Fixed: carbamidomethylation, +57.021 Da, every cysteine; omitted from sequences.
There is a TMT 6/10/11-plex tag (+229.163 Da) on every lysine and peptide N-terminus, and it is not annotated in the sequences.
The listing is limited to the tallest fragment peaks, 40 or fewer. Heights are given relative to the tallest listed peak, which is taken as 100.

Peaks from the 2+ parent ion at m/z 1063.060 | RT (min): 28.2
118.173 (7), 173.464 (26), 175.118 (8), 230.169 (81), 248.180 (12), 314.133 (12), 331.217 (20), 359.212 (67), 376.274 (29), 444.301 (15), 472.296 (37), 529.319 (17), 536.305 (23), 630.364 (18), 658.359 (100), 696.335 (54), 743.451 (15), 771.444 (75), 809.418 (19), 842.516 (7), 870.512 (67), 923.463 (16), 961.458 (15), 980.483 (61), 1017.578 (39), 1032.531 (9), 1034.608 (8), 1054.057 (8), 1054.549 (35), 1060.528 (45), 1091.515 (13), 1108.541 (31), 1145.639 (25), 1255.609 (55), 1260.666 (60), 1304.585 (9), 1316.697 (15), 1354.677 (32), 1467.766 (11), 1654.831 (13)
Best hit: EIGEIVFQGNICCK
Estimated confidence: confident, 99%
Elemental formula: C87[13C]8H155N21[15N]2O27S2 | Protein: Uncharacterized protein (CTHT_0070380, G0SHK7) | Location: 416-429 | Taxon: Chaetomium thermophilum
Assignments: y1 376.274; y2 536.305; y3 696.335; y4 809.418; y5 923.463; y6 980.483; y7 1108.541; y8 1255.609; y9 1354.677; y10 1467.766; b1 359.212; b2 472.296; b3 529.319; b4 658.359; b5 771.444; b6 870.512; b7 1017.578; b8 1145.639; b10 1316.697; y7-NH3 1091.515; a1 331.217; a2 444.301; a4 630.364; a5 743.451; a6 842.516; p-H2O++ 1054.057; p-NH3++ 1054.549; cleaved tag 230.169

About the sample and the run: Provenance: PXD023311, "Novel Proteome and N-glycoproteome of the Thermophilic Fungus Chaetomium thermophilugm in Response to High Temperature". Organism: Thermochaetoides thermophila. The sample: strain: CGMCC 3.17990; material: mycelium; medium: CCM medium; time: 3 days growth; temperature: 30, 50 and 55 °C mixed in one TMT set; fraction: 6. The proteins had been digested by trypsin. For these measurements the instrument was Q Exactive Plus and fragmentation was done by HCD.